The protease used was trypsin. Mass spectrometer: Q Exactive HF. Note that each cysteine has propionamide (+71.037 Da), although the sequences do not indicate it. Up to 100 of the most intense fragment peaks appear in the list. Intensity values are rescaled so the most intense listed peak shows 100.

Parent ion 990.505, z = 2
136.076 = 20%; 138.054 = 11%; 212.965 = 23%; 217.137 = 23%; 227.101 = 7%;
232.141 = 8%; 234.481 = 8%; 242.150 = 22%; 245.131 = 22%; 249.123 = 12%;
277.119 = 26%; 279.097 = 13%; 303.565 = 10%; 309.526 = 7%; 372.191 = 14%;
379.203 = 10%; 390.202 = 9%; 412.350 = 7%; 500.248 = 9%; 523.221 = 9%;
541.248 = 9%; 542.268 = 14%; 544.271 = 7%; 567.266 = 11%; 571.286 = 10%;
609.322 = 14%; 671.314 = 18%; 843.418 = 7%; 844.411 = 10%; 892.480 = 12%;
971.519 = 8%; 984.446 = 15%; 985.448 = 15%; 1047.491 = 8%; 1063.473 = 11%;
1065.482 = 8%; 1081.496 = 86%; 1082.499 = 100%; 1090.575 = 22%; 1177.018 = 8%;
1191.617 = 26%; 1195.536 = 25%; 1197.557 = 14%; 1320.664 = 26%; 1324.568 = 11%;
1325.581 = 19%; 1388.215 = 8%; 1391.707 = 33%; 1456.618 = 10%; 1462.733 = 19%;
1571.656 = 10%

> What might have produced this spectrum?
EFLQAAETTPPSVGEYLK, probability 0.99

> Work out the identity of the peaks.
136.076: Imm-Y
249.123: a2
277.119: b2
372.191: b3-18
390.202: b3
500.248: b4-18
571.286: b5-18
609.322: y5
892.480: y8
971.519: y9-18
1090.575: y10
1191.617: y11
1320.664: y12
1391.707: y13
1462.733: y14
Further peaks fit a co-eluting peptide: MLYDMENPPTDEYFGR (2+), giving y2 232.141, b2 245.131, b4 523.221, y4 542.268, y5 671.314, y8 984.446, y9 1081.496, y10 1195.536